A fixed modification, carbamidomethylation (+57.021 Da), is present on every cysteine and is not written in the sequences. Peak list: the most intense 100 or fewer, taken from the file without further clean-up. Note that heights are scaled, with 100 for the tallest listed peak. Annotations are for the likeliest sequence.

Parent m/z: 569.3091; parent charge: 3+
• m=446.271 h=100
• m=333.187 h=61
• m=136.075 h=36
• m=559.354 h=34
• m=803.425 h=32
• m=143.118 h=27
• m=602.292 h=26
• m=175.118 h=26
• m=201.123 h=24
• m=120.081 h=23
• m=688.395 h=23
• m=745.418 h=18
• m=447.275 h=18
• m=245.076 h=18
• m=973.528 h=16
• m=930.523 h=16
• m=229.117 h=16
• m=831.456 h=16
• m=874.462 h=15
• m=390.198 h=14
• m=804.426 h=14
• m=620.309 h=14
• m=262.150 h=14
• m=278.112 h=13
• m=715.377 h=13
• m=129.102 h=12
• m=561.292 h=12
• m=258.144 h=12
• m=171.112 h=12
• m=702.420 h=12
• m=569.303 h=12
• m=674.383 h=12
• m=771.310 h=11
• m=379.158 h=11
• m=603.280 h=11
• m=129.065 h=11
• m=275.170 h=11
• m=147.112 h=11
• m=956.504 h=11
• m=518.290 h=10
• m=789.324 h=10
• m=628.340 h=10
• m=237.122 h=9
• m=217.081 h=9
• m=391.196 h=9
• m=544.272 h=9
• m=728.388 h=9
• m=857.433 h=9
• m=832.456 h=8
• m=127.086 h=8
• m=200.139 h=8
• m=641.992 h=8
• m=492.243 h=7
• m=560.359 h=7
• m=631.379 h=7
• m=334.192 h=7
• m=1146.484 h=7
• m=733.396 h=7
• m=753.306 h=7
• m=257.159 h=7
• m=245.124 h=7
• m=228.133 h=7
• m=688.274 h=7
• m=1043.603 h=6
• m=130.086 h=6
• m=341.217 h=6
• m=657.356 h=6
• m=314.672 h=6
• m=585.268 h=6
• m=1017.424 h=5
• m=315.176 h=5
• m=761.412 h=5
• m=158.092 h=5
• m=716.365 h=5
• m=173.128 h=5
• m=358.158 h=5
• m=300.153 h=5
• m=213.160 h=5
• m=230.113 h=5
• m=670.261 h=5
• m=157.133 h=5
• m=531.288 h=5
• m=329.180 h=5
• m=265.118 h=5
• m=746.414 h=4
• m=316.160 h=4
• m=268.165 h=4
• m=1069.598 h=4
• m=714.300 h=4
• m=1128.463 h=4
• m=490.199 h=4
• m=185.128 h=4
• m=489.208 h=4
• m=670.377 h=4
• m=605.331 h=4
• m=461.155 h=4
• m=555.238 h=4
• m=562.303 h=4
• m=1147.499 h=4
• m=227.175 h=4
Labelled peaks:
  147.11 y(1) +K
  275.17 y(2) +Q
  390.20 y(3) +D
  561.29 y(4) +K[Carbamyl]
  674.38 y(5) +L
  745.42 y(6) +A
  874.46 y(7) +E
  973.53 y(8) +V
  129.07 b(2) +GA
  230.11 b(3) +T
  620.31 b(6) +YNI
  129.10 y(1)-H2O
  130.09 y(1)-NH3
  257.16 y(2)-H2O
  258.14 y(2)-NH3
  544.27 y(4)-NH3
  657.36 y(5)-NH3
  329.18 y(5)-NH3^2+
  728.39 y(6)-NH3
  857.43 y(7)-NH3
  956.50 y(8)-NH3
  1069.60 y(9)-NH3
  489.21 b(5)-H2O
  602.29 b(6)-H2O
  603.28 b(6)-NH3
  715.38 b(7)-H2O
  300.15 internal VEA
  341.22 internal NII
  379.16 internal TYN
  391.20 internal YNI
  492.24 internal TYNI
  136.08 imm Y
Hits:
1. GATYNIIVEALK[Carbamyl]DQK: 90%
Modifications: carbamylation on K12 | Calculated monoisotopic mass: 1704.9046 Da | Mass error: +0.5 ppm | Bond coverage: 11 of 14 | Measured neutral mass: 1704.905 Da | Order not shown by the fragments: G1-A2, Y4-I6

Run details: The sample material stems from Canis lupus lupus. Recorded for this sample: material: periodontal ligament stem cells. Proteins were subjected to digestion with trypsin. Acquisition instrument: Q Exactive.